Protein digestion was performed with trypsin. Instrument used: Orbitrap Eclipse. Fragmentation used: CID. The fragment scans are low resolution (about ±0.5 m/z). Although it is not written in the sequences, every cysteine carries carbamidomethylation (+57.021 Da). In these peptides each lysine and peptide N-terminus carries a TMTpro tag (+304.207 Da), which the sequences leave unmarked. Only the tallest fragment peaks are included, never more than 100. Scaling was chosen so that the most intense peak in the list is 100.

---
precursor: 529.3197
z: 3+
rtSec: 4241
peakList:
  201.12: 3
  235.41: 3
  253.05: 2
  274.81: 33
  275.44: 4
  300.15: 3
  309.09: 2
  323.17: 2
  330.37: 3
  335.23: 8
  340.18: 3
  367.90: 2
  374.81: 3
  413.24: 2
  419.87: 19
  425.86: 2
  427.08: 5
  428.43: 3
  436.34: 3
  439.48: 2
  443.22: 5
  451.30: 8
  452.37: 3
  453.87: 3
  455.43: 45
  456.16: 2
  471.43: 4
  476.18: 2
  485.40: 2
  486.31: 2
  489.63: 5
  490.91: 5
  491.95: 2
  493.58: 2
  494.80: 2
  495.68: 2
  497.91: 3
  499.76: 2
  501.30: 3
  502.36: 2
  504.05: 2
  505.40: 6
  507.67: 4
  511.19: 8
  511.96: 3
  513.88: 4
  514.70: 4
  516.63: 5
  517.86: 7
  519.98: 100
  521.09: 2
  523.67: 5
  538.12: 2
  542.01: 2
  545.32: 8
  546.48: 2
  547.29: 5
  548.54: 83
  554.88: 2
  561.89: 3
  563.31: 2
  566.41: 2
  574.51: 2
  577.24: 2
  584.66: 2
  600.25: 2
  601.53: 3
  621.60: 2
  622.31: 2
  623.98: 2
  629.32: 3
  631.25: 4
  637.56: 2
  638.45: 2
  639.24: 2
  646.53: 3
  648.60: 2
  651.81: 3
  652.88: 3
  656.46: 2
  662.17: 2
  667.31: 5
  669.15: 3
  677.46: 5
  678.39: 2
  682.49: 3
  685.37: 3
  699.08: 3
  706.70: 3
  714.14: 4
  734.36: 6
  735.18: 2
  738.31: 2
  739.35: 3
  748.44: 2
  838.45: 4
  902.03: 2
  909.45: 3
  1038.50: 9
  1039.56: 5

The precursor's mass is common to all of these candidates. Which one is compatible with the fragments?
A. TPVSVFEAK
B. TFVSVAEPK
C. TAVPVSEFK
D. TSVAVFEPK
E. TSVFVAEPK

Answer: E, TSVFVAEPK.

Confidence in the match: secure
Ion assignments:
ion	m/z
y2++	274.81
b5++	419.87
y1	451.30
y1 isotope	452.37
b6++	455.43
b7-H2O++	511.19
b7++	519.98
y2	548.54
y3	677.46
y3 isotope	678.39
b4	739.35
b5	838.45
b6	909.45
b7	1038.50
b7 isotope	1039.56